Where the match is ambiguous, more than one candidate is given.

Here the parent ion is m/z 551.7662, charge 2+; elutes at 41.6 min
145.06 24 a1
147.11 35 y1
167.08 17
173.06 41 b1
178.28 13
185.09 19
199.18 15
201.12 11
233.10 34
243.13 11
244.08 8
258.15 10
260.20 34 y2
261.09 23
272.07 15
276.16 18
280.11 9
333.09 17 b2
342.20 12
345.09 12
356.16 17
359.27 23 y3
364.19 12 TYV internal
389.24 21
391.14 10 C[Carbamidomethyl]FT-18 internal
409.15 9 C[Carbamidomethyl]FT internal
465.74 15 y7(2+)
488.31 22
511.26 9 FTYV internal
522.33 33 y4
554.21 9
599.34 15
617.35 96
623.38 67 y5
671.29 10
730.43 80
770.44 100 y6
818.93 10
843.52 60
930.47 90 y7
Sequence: [Carbamyl]-EC[Carbamidomethyl]FTYVLK
ID confidence: strong
Chemical formula: C50H75N11O15S; Precursor mass error: +1.2 ppm; Explained intensity: 48%; Bonds covered: 7 of 7; Precursor neutral mass: 1101.518 Da

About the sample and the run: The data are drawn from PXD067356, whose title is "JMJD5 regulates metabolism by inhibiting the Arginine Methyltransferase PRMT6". The study covers Homo sapiens and Mus musculus. Cleaved with trypsin. Instrument: Orbitrap Fusion Lumos, HCD.